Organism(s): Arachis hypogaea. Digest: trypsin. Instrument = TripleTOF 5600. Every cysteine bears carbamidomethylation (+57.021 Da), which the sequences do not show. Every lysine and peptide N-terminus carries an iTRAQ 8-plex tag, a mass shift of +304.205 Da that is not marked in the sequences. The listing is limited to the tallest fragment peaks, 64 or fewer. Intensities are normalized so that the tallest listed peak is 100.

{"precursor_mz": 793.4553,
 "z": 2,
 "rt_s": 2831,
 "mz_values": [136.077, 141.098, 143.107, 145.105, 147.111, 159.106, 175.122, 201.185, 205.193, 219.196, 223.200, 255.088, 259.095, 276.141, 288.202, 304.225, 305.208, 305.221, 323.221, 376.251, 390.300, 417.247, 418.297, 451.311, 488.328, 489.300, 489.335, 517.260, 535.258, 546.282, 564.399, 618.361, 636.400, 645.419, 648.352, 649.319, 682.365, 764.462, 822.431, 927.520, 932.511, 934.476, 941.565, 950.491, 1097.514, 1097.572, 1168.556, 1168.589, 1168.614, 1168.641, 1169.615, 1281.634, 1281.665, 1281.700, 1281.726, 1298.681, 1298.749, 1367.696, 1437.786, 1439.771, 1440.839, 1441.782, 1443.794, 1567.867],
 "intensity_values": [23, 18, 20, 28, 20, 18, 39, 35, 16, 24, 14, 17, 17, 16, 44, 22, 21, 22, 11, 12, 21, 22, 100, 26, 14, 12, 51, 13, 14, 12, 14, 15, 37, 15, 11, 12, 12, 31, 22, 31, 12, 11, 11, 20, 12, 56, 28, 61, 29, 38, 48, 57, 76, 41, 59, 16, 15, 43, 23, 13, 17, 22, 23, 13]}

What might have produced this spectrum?
LAFQYLEELR
Est. probability: 0.99
Runners-up: n/a

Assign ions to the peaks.
136.08 [immonium Y], 175.12 [y1], 288.20 [y2], 390.30 [a1], 417.25 [y3], 418.30 [b1], 489.34 [b2], 546.28 [y4], 636.40 [b3], 764.46 [b4], 822.43 [y6], 927.52 [b5], 950.49 [y7], 1097.57 [y8], 1168.59 [y9], 1281.67 [b8-NH3], 1298.68 [b8]